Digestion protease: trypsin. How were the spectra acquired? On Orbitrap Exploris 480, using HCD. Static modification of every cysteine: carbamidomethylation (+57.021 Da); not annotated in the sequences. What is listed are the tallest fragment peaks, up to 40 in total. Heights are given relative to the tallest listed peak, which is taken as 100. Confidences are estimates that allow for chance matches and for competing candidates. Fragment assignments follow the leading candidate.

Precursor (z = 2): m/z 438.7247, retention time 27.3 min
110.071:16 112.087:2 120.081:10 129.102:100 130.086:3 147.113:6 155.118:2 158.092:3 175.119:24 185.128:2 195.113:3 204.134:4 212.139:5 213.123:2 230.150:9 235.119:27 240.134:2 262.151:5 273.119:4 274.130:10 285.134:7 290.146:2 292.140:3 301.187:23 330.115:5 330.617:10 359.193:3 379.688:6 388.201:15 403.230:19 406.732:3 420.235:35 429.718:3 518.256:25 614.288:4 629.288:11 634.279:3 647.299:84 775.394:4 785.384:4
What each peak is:
175.119	y1
290.146	y2
403.230	y3
518.256	y4
647.299	y5
775.394	y6
388.201	y6(2+)
230.150	b2
359.193	b3
158.092	y1-NH3
273.119	y2-NH3
629.288	y5-H2O
379.688	y6-NH3(2+)
212.139	b2-H2O
213.123	b2-NH3
429.718	p-H2O(2+)
112.087	immonium R-NH3
Putative peptide: TKEDIDR (prob. 99%)
Modified residues: none; Calculated monoisotopic mass: 875.4349 Da; Precursor mass error: -0.0 ppm; Backbone bonds with an ion: 6 of 6; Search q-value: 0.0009